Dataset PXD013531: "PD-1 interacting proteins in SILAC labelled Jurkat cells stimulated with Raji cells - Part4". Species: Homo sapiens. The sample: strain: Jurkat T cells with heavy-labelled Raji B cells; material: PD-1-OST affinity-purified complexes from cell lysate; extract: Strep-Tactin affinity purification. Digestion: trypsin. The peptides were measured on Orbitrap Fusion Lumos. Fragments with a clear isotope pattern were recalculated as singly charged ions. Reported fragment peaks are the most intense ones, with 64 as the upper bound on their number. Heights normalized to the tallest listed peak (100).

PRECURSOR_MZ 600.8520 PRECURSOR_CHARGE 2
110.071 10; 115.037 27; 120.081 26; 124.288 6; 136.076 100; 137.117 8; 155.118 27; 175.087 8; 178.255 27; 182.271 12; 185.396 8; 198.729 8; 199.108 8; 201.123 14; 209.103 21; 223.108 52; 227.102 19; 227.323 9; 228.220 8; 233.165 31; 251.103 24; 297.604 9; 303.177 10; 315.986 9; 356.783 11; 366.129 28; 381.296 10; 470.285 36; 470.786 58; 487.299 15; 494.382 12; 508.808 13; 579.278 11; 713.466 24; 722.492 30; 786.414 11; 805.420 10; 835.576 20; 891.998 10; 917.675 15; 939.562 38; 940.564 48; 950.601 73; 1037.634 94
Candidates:
1) YSDIDIILLK[+8.0142] (high, 99%)
Modified residues: a heavy SILAC label on K10 | Molecular formula: C50[13C]6H93N9[15N]2O17 | Error: +0.1 ppm | Bond coverage: 6 of 9 | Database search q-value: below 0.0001 | From protein: Transportin-1 (TNPO1, Q92973) | Position in protein: 318-327 | Taxon: Homo sapiens | Neutral mass: 1199.689 Da | Order not shown by the fragments: D5-I6, L8-K10
Annotation:
136.076  Imm-Y
137.117  y1-18
223.108  a2
251.103  b2
366.129  b3
381.296  y3
494.382  y4
722.492  y6
835.576  y7
950.601  y8
1037.634  y9